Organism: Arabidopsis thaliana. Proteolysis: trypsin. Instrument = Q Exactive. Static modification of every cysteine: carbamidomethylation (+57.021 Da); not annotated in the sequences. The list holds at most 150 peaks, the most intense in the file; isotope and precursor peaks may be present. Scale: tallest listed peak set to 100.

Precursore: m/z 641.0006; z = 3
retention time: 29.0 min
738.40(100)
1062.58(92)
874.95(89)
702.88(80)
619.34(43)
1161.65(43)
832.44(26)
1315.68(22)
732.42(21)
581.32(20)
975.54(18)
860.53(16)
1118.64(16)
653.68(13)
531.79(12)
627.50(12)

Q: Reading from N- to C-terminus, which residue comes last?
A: Residue: lysine (K).

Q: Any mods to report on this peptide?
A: The answer is no.

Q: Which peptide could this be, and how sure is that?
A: TASWAGWVSDKISTGLGGK [0.99]

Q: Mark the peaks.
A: 738.40: y15 2+, 1062.58: y11, 874.95: y17 2+, 702.88: y14 2+, 619.34: y7, 1161.65: y12, 732.42: y8, 581.32: y12 2+, 975.54: y10, 860.53: y9, 531.79: y11 2+